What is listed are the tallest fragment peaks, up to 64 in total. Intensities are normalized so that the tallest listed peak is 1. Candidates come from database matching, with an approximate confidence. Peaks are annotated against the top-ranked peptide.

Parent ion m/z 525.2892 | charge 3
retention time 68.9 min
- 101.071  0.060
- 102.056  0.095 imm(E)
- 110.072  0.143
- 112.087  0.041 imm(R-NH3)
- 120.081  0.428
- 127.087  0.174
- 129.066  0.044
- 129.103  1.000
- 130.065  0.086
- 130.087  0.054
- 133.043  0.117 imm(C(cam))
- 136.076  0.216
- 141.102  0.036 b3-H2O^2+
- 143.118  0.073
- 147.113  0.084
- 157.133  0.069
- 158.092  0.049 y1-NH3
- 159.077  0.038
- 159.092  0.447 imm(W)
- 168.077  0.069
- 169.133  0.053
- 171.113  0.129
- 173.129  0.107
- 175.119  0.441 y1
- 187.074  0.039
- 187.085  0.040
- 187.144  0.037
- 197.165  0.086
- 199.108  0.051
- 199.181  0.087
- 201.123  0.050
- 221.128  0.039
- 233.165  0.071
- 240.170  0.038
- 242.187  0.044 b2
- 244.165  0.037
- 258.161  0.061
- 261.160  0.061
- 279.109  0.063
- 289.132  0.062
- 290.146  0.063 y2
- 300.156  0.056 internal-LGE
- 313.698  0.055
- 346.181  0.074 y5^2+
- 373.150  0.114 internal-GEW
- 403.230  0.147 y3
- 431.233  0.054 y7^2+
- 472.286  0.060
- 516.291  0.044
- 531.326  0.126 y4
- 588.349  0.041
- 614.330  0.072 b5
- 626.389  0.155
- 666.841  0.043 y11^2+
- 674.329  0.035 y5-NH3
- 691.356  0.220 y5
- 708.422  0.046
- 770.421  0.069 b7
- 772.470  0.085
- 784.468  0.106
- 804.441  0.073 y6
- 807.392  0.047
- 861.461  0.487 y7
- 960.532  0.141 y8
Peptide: KLGEWVGLC[Carbamidomethyl]KIDR - 99%
Chemical formula: C70H116N20O19S
Calculated monoisotopic mass: 1572.8446 Da
Precursor mass error: +0.7 ppm
Bond coverage: 9 of 12
Species: Homo sapiens
Neutral mass: 1572.846 Da

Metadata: organism=Homo sapiens. Sample conditions: material: peripheral blood mononuclear cells; treatment: inflammatory stimulation plus dexamethasone; extract: nuclear proteins; method: Q Exactive LC-MS/MS. Proteins were cut into peptides with trypsin. The spectra were recorded with HCD fragmentation.